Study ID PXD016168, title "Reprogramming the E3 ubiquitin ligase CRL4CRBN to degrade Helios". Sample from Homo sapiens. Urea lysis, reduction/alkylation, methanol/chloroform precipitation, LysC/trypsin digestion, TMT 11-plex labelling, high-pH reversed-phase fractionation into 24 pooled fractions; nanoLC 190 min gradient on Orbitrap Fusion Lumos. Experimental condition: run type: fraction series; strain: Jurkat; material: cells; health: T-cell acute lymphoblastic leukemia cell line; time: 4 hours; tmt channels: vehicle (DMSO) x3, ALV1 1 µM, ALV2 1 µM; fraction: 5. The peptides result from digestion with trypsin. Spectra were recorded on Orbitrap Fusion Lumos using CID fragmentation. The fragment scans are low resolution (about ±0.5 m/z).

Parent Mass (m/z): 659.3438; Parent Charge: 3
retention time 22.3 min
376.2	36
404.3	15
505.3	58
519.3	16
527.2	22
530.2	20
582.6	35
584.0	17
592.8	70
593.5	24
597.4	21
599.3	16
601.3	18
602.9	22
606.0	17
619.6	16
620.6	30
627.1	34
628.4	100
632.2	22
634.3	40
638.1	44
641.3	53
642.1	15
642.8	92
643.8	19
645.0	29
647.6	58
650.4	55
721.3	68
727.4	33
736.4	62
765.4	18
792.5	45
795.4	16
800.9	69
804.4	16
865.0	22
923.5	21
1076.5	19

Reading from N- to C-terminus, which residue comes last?
K = lysine.

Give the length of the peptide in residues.
Number of residues: 13.

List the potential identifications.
{"[TMT6plex]-HLSEVQNM[Oxidation]ASEEK[TMT6plex]": "almost certain"}

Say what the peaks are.
376.2 = y1; 505.3 = y2; 519.3 = b7++; 527.2 = y7++; 592.8 = b8++; 628.4 = b9++; 634.3 = y3; 641.3 = y9++; 721.3 = y4; 727.4 = b11-H2O++; 736.4 = b11++; 792.5 = y5; 795.4 = b5; 800.9 = b12++; 923.5 = b6